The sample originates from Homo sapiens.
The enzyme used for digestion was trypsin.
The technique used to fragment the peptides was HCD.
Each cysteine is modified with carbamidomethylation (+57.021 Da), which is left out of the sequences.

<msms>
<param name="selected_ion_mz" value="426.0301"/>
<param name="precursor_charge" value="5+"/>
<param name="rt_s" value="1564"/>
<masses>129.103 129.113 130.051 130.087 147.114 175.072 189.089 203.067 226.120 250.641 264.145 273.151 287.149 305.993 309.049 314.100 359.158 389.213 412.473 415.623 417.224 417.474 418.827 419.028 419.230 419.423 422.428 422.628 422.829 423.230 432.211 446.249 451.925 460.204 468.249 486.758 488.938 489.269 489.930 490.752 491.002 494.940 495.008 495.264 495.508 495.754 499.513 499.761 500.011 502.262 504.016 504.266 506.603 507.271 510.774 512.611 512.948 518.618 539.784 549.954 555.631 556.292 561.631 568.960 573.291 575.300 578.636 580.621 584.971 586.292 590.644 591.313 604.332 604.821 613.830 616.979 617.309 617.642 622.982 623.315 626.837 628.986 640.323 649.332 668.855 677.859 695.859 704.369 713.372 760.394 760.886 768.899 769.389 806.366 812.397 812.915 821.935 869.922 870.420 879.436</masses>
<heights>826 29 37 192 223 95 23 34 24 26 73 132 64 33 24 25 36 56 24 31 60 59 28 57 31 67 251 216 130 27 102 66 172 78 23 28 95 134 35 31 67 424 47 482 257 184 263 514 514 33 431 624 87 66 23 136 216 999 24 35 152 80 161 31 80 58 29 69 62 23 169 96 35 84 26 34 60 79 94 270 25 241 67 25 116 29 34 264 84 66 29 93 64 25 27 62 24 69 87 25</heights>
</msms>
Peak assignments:
ion	m/z
y(1) +K	147.114
y(10)(3+)	451.925
y(11)(3+) +E	494.940
y(12)(3+) +A	518.618
y(13)(3+) +E	561.631
y(14)(3+) +S	590.644
y(15)(3+) +D	628.986
b(5)	573.291
b(5)(2+)	287.149
y(1)-H2O	129.103
y(1)-NH3	130.087
prec-H2O(5+)	422.428
prec-NH3(5+)	422.628
internal KDSE	460.204
imm(R)	129.113
prec-NH3(5+) 13C	422.829
Likeliest peptide: LKDSEAELQRRHEQMKK
Est. probability: 90%
PTMs: none | Precursor error: +3.7 ppm | Order not shown by the fragments: L1-K2, L8-K16